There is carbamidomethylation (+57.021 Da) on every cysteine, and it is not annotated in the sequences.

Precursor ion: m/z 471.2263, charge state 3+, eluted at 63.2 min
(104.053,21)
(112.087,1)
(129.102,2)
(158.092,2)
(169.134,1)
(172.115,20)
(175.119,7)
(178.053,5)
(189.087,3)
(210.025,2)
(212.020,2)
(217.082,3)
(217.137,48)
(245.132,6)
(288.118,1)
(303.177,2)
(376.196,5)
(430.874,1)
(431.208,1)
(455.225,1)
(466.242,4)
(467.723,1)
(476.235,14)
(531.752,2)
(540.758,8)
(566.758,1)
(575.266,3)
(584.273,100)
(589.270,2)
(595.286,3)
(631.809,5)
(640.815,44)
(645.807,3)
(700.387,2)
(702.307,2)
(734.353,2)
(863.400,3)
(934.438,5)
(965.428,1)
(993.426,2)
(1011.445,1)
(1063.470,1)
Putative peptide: MLSEAEREYGAR (0.99)
Modifications: none
Calculated mass: 1410.6562 Da
Precursor error: +0.6 ppm
Explained intensity: 85%
Cleavages seen: 9 of 11
Protein: PvdO (pvdO, Q9I185)
Position in protein: 149-160
Protein's organism: Pseudomonas aeruginosa
Annotation: [(175.12, "y1"), (303.18, "y3"), (466.24, "y4"), (595.29, "y5"), (376.20, "y6^2"), (476.24, "y8^2"), (540.76, "y9^2"), (584.27, "y10^2"), (640.82, "y11^2"), (245.13, "b2"), (158.09, "y1-17"), (734.35, "y6-17"), (863.40, "y7-17"), (934.44, "y8-17"), (467.72, "y8-17^2"), (531.75, "y9-18^2"), (575.27, "y10-18^2"), (631.81, "y11-18^2"), (217.14, "a2"), (189.09, "SE-28 internal"), (217.08, "SE internal"), (288.12, "SEA internal"), (104.05, "Imm-M"), (112.09, "Imm-R-17")]

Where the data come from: Sample species: Pseudomonas aeruginosa PAO1. Experimental condition: strain: PAO1; material: cell lysate; medium: iron-starvation medium. Digest: trypsin. Acquisition was done on Q Exactive.